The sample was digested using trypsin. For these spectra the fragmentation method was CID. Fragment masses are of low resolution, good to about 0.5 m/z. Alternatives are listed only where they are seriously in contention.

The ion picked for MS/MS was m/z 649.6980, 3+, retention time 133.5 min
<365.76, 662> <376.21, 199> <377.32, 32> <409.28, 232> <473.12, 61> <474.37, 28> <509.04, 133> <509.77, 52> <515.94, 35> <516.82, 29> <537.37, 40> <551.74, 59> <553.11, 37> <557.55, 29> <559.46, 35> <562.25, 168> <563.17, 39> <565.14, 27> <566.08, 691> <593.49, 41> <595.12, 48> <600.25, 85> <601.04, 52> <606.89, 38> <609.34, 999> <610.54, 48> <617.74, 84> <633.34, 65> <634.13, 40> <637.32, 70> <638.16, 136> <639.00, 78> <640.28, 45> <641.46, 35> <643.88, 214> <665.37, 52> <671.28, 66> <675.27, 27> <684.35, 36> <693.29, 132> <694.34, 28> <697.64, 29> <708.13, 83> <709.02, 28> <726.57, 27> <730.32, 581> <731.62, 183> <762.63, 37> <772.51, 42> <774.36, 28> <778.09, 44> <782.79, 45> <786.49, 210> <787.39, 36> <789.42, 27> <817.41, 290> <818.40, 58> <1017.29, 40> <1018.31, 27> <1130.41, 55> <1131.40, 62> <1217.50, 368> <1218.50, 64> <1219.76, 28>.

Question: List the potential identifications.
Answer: [TMT6plex]-TEVVMNNLSPAWK[TMT6plex] [very strong, 99%]

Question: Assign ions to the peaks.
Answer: y4++ (365.76) | y1 (376.21) | y1 iso1 (377.32) | y5++ (409.28) | b7++ (509.04) | y2 (562.25) | y2 iso1 (563.17) | b8++ (566.08) | b9-H2O++ (600.25) | b9++ (609.34) | y3 (633.34) | b4-H2O (640.28) | precursor-H2O+++ (643.88) | b11++ (693.29) | y4 (730.32) | b12++ (786.49) | b5 (789.42) | y5 (817.41) | y5 iso1 (818.40) | b9 (1217.50) | b9 iso1 (1218.50)

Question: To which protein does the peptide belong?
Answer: Copine-4 (CPNE4, Q96A23, Homo sapiens), residues 196 to 208; number of other genes with the same peptide: 1.

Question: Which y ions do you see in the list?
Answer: y1, y2, y3, y4 and y5.